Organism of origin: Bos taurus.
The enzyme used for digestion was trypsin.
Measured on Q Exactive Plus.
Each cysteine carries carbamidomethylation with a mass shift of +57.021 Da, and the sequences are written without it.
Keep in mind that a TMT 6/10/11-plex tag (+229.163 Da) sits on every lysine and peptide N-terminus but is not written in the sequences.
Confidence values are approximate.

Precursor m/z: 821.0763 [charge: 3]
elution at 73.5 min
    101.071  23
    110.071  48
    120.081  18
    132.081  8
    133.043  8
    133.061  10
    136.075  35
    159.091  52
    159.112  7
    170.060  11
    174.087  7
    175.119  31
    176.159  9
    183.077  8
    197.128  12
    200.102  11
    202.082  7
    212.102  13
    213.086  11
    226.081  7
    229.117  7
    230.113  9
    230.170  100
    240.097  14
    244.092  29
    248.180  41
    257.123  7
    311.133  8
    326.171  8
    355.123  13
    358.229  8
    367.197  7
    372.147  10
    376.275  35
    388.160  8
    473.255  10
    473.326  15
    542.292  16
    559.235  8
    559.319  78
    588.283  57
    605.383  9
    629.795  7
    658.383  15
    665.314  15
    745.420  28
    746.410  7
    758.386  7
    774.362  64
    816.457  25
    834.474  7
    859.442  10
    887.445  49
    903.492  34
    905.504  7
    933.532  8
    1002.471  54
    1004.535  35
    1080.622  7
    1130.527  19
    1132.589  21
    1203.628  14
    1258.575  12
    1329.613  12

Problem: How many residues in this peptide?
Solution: It contains 20 residues.

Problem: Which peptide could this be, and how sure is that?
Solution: QDDWLDQQAQTSASVPTSVR - 99%

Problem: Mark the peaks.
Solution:
101.071 imm(Q)
159.091 imm(W)
175.119 y(1)
197.128 int(VP)
200.102 int(QA)
212.102 int(QT-H2O)
229.117 int(LD)
230.113 int(QT)
230.170 tag ion
244.092 int(DQ)
257.123 int(QQ)
358.229 b(1)
473.255 b(2)
542.292 y(5)-NH3
559.319 y(5)
588.283 b(3)
658.383 y(6)
745.420 y(7)
774.362 b(4)
816.457 y(8)
887.445 b(5)
903.492 y(9)
1002.471 b(6)
1004.535 y(10)
1130.527 b(7)
1132.589 y(11)
1203.628 y(12)
1258.575 b(8)
1329.613 b(9)

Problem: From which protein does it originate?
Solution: Sex hormone-binding globulin (SHBG, F6PWN7), residues 219 to 238.

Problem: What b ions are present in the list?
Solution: b1, b2, b3, b4, b5, b6, b7, b8 and b9.

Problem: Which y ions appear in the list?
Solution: y1, y5, y6, y7, y8, y9, y10, y11 and y12.